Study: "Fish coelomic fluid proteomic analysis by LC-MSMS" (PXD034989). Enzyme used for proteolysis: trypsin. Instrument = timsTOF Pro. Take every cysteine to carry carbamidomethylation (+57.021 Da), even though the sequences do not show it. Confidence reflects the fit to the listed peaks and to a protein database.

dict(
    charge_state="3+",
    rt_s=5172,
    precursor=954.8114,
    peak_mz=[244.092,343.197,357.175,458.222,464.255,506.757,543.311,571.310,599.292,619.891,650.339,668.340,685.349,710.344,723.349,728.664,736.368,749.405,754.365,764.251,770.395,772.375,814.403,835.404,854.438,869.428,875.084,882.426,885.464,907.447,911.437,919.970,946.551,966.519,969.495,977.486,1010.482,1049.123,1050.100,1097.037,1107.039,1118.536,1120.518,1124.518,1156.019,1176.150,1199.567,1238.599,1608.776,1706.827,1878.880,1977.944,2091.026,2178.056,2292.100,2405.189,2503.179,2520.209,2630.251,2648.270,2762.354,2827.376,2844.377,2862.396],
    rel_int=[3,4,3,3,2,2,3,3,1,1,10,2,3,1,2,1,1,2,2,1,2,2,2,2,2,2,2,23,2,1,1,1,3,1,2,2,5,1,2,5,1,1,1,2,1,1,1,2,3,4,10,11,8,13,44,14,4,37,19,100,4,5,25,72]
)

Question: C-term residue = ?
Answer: That is arginine (R).

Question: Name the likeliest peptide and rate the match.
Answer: TLQDINSLVDGPKDEINTCVWAFAR 0.99

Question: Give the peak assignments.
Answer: y(23) = 2648.270, parent = 2862.396, y(20) = 2292.100, y(22) = 2520.209, y(15)^2+ = 882.426, y(23)-18 = 2630.251, y(21) = 2405.189, y(19) = 2178.056, y(17) = 1977.944, y(16) = 1878.880, y(5) = 650.339, y(18) = 2091.026, y(8) = 1010.482, b(3) = 343.197, y(22)-17 = 2503.179, y(14) = 1706.827, b(5) = 571.310, b(4) = 458.222, b(6) = 685.349, a(5) = 543.311, b(15)-17 = 1608.776, internal LQD = 357.175, internal QD = 244.092, b(7)-18 = 754.365, b(18)^2+ = 977.486, b(8) = 885.464, b(7) = 772.375, y(9) = 1124.518, y(6) = 749.405, y(4) = 464.255, b(20)^2+ = 1107.039, b(9)-18 = 966.519

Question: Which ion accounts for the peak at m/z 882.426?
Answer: m/z 882.426 is due to y(15)^2+, that is, the last 15 residues (GPKDEINTCVWAFAR), charge 2+.

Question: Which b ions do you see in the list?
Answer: b3, b4, b5, b6, b7, b8, b18 and b20.

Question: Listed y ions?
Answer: y4, y5, y6, y8, y9, y14, y15, y16, y17, y18, y19, y20, y21, y22 and y23.

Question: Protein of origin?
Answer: Angiotensinogen (agt, A0A8C7U5U0, Oncorhynchus mykiss), residues 214 to 238; the same sequence is also encoded elsewhere (other genes: 1).